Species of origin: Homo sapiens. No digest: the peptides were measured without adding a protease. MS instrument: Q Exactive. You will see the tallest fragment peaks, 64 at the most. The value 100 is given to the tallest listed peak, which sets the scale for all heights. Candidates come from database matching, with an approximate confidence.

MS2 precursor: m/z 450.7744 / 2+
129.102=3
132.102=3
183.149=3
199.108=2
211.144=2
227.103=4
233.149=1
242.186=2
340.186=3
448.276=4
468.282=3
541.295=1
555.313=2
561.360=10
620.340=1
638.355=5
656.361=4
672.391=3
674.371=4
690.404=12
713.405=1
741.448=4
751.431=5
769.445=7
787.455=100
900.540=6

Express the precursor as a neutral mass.
Computed: 899.534 Da. Method: (m/z − 1.00728) × 2.

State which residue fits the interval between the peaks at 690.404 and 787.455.
The match is proline (P): gap 97.051, residue mass 97.053.

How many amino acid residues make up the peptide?
It has 8 residues.

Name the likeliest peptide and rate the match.
LPELKSTL
Conf.: 99%

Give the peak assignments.
132.10 is y(1), 183.15 is a(2), 199.11 is internal-PE-CO, 211.14 is b(2), 227.10 is internal-PE, 233.15 is y(2), 242.19 is internal-LK, 340.19 is b(3), 448.28 is y(4), 468.28 is internal-PELK, 555.31 is internal-PELKS, 561.36 is y(5), 656.36 is internal-PELKST, 672.39 is y(6)-H2O, 690.40 is y(6), 741.45 is a(7), 751.43 is b(7)-H2O, 769.45 is b(7), 787.46 is y(7), 900.54 is precursor

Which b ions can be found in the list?
b2, b3 and b7.

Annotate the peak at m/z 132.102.
Ion: y(1). m/z: 132.102. Corresponds to the last residue (L), charge 1+.